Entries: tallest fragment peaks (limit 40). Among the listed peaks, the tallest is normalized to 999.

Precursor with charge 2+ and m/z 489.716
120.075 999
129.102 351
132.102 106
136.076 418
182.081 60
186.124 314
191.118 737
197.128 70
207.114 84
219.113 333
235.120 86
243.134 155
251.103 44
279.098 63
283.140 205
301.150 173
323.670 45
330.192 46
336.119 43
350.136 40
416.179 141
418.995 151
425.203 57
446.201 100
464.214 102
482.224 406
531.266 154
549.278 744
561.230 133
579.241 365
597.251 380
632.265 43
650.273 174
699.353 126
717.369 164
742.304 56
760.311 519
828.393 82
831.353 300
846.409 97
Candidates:
- FAYDGKDY	high, 99%
Formula: C46H59N9O15
Theoretical neutral mass: 977.4131 Da
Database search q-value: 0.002
Organism: Homo sapiens
Explained peaks:
136.076 → immonium Y
182.081 → y1
186.124 → internal-GK
191.118 → a2
219.113 → b2
279.098 → y2-H2O
301.150 → internal-DGK
336.119 → internal-YDG
350.136 → internal-AYD
416.179 → y7 2+
425.203 → y3
464.214 → y4-H2O
482.224 → y4
579.241 → y5-H2O
597.251 → y5
742.304 → y6-H2O
760.311 → y6
831.353 → y7

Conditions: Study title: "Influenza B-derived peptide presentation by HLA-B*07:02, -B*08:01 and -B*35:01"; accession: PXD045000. The sample analysed here came from Homo sapiens. Sample conditions: strain: C1R.B*35:01; material: B-lymphoblastoid cells; genotype: transfected with HLA-B*35:01; treatment: uninfected; extract: HLA class I peptides immunopurified with W6/32 antibody; fraction: pool 3. Measurement was carried out with no protease digestion. Data acquired on Q Exactive.